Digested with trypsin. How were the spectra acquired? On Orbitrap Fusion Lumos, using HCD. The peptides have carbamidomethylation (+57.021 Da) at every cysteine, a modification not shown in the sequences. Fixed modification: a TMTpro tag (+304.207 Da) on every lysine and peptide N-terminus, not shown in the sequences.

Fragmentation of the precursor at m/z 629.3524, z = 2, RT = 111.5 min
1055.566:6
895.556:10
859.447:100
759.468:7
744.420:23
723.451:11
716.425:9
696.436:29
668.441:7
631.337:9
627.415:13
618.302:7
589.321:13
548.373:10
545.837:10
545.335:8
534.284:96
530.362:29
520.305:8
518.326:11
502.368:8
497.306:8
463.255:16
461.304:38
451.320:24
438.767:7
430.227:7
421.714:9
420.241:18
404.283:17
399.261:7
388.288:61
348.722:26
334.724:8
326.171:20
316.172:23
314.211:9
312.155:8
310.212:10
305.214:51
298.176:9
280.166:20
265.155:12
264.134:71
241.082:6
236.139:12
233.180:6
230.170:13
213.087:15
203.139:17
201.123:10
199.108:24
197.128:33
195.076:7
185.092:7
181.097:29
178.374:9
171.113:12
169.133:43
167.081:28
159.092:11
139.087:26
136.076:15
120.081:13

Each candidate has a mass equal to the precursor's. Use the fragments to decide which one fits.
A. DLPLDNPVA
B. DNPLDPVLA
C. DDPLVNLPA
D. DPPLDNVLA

B, i.e. DNPLDPVLA. Match counts for b and y ions: 1 for A, 8 for B, 2 for C and 3 for D.

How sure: near certain, 99%
Peak labels: {"203.14": "y2+", "305.21": "whole tag", "310.21": "PVL internal", "312.16": "DPV internal", "326.17": "PLD internal", "399.26": "y4+", "420.24": "b1+", "534.28": "b2+", "631.34": "b3+", "716.43": "a4+", "744.42": "b4+", "859.45": "b5+", "1055.57": "b7+"}